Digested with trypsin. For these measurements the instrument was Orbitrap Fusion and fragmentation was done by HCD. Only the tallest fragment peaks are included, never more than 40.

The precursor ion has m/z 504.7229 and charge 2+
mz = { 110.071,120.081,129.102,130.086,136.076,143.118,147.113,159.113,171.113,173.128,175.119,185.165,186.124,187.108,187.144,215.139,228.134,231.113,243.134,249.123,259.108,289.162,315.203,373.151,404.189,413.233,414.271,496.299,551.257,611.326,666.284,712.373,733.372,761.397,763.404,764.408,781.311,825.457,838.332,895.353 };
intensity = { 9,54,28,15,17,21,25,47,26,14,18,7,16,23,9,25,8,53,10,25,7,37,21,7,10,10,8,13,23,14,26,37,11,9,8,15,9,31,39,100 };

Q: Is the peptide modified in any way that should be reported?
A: No modification to report.

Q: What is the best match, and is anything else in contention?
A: LGGDDFDNR
Reliability: secure

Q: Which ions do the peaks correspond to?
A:
- 120.081: immonium F
- 143.118: a2
- 171.113: b2
- 175.119: y1
- 228.134: b3
- 289.162: y2
- 404.189: y3
- 551.257: y4
- 666.284: y5
- 781.311: y6
- 838.332: y7
- 895.353: y8

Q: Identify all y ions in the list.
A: y1, y2, y3, y4, y5, y6, y7 and y8.

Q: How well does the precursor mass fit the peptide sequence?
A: Using the theoretical m/z of 504.7227, one obtains an error of +0.4 ppm.

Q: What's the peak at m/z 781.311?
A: Peak m/z 781.311 -> y6: the last 6 residues (DDFDNR), charge 1+.

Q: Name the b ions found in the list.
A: b2 and b3.